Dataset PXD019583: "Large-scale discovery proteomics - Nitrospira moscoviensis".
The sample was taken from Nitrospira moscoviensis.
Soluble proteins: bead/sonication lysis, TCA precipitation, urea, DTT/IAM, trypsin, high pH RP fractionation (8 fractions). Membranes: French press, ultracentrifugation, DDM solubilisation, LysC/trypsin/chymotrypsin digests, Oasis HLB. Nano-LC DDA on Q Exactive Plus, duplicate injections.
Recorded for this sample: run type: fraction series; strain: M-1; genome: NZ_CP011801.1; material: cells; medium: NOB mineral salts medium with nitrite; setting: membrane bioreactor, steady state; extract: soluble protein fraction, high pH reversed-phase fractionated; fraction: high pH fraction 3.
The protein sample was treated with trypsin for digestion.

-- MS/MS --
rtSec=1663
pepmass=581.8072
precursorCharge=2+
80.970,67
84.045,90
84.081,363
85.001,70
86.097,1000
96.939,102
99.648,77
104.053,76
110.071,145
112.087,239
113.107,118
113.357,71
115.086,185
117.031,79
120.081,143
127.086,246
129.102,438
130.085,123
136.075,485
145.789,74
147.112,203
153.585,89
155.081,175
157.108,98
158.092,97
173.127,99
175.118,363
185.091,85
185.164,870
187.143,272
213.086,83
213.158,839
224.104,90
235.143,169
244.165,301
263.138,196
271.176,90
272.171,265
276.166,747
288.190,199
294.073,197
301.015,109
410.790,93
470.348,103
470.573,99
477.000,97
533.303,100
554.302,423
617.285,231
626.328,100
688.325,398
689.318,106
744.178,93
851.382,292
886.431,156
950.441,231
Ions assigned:
Imm-L/I: 86.097
a2: 185.164
b2: 213.158
Imm-Y: 136.075
y1-H2O: 129.102
y7: 688.325
Imm-K-NH3: 84.081
y2: 244.165
y8: 851.382
y6: 617.285
y9: 950.441
y1: 147.112
int. VY: 263.138
int. VY-CO: 235.143
y1-NH3: 130.085
Rank 1: LVVYASGDNPK
Match confidence: 99%
Modified residues: none; Elemental formula: C52H83N13O17; Monoisotopic mass: 1161.6030 Da; Mass error: -2.7 ppm; Matched intensity: 50%; Bonds covered: 6 of 10; Protein: Zorya protein ZorC EH domain-containing protein (NITMOv2_3344, A0A0K2GGI5); Position in protein: 516-526; Precursor neutral mass: 1161.600 Da; Stretches of unproven order: L1-V2, S6-N9